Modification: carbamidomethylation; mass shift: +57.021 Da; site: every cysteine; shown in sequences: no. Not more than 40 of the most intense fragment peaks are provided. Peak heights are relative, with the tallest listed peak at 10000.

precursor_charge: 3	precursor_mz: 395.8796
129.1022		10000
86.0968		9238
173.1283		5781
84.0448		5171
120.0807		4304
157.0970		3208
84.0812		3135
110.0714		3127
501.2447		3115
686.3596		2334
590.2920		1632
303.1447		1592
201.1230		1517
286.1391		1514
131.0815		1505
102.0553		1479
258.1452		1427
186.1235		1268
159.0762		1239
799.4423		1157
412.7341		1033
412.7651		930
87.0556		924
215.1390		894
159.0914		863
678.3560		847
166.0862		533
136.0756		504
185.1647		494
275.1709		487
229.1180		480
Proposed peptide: TGVELGKPTHF
Certainty: very strong, 99%
Intensity explained: 80% | Bond coverage: 7 of 10 | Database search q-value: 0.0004 | Protein's organism: Homo sapiens | Neutral mass: 1184.617 Da | Cleavage: one end was not made by the enzyme
Identified fragments:
m/z 84.0448: immonium E-H2O
m/z 84.0812: immonium K-NH3
m/z 86.0968: immonium L/I
m/z 102.0553: immonium E
m/z 110.0714: immonium H
m/z 120.0807: immonium F
m/z 129.1022: internal-GV-CO
m/z 131.0815: a2
m/z 157.0970: internal-GV
m/z 159.0762: b2
m/z 166.0862: y1
m/z 186.1235: internal-GK
m/z 201.1230: internal-VE-CO
m/z 229.1180: internal-VE
m/z 258.1452: b3
m/z 286.1391: internal-GVE
m/z 303.1447: y2
m/z 501.2447: y4
m/z 686.3596: y6
m/z 799.4423: y7

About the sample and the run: Species: Homo sapiens. Quantitative label-free proteomics of neutrophil extracellular trap (NET) proteins released by ultra-pure neutrophils stimulated with PMA (NOX2-dependent) or the calcium ionophore A23187 (NOX2-independent) for 4 h. These runs hold NETs from three healthy donors, each stimulated with both agonists; the wider study also compares rheumatoid arthritis and lupus neutrophils. Neutrophils in RPMI with 2% AB serum stimulated 4 h; NETs released by micrococcal nuclease, captured on Strataclean beads, on-bead trypsin digestion; nanoLC C18 1 h gradient, Q Exactive HF positive DDA top-10 HCD, label-free quantification. The sample: material: neutrophil extracellular trap proteins (nuclease-released); treatment: A23187 (calcium ionophore); dose: 3.8 µM; time: 4 h stimulation; medium: RPMI 1640 with 2% human AB serum. Enzymatic digestion was performed using trypsin.